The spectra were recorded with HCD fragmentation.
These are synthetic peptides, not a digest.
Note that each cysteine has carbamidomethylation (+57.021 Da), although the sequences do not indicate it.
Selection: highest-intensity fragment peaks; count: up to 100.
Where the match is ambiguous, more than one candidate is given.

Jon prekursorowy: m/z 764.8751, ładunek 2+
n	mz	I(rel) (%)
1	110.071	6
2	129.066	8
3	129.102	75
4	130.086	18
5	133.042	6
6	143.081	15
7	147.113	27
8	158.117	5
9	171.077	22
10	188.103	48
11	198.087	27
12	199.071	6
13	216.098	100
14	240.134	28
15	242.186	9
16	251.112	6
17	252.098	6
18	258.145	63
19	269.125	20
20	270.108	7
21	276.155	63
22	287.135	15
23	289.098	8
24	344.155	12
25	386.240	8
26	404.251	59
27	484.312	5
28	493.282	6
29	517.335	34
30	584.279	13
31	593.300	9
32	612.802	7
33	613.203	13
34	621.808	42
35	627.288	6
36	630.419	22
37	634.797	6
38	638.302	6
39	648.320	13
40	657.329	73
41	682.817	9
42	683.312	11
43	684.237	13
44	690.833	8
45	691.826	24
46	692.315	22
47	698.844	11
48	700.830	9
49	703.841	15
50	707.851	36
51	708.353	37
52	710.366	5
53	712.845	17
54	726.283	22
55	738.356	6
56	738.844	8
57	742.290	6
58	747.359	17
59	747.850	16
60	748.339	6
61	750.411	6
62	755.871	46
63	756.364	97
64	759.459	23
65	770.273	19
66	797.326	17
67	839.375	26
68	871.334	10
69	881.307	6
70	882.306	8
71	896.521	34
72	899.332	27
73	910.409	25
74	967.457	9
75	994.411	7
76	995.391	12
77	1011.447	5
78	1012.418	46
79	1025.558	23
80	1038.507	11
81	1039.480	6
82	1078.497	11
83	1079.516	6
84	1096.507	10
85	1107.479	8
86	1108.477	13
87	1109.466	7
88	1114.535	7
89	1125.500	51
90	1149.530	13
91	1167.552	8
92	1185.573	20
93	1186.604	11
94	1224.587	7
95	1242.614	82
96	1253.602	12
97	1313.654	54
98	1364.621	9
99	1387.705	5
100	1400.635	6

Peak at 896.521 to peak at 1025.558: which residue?
Delta = 129.037; match: glutamate (E) (residue mass 129.043).

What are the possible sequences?
NTAGCEHELLKEK [0.99]

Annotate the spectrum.
216.098: b2
756.364: precursor-NH3(2+)
1242.614: y10
129.102: y1-H2O
657.329: y11(2+)
276.155: y2
258.145: y2-H2O
404.251: y3
1313.654: y11
1125.500: b10
188.103: a2
755.871: precursor-H2O(2+)
1012.418: b9
621.808: y10(2+)
708.353: y12(2+) iso1
707.851: y12(2+)
517.335: y4
896.521: y7
147.113: y1
198.087: b2-H2O
899.332: b8
691.826: b12(2+)
759.459: y6
1025.558: y8
630.419: y5
269.125: b3-H2O
130.086: y1-NH3
287.135: b3
1108.477: b10-NH3
648.320: y11-H2O(2+)
1253.602: b11
995.391: b9-NH3
344.155: b4
698.844: y12-H2O(2+)
683.312: b12-NH3(2+)
871.334: a8
593.300: y9(2+)
682.817: b12-H2O(2+)
1364.621: b12-H2O
242.186: internal-LK
1107.479: b10-H2O
882.306: b8-NH3
129.066: internal-AG
386.240: y3-H2O
289.098: internal-AGC
994.411: b9-H2O
270.108: b3-NH3
612.802: y10-H2O(2+)
110.071: H immonium
199.071: b2-NH3
133.042: C(cam) immonium
484.312: internal-ELLK

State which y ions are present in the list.
y1, y2, y3, y4, y5, y6, y7, y8, y9, y10, y11 and y12.

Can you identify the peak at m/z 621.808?
m/z 621.808 is due to y10(2+), that is, the last 10 residues (GCEHELLKEK), charge 2+.